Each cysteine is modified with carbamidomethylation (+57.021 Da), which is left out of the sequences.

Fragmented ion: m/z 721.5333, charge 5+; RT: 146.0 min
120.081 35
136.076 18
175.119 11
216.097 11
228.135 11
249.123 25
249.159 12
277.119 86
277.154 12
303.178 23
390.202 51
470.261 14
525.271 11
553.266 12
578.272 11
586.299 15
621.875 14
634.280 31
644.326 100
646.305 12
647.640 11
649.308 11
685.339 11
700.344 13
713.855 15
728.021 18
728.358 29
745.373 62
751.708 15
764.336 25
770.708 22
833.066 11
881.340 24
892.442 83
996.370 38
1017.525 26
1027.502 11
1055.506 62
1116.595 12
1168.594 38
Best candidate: TPLHAAAESGHVDICHMLIQAGANIDSCSEDQR [90%]
PTMs: only the fixed ones; Elemental formula: C147H235N47O53S3; Precursor mass error: +0.0 ppm; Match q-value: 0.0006
Peak annotations: 175.12 (y1), 303.18 (y2), 586.30 (b12^2), 634.28 (y5), 647.64 (b18^3), 685.34 (b19^3), 700.34 (b14^2), 728.02 (b20^3), 728.36 (b20^3+i), 751.71 (b21^3), 770.71 (b22^3), 881.34 (y7), 996.37 (y8), 1027.50 (b19^2)

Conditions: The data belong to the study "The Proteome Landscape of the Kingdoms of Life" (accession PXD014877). Recorded for this sample: organism: Gallus gallus; fraction: high-pH fraction 7. Digestion protease: trypsin. Spectra from Q Exactive, fragmentation method HCD.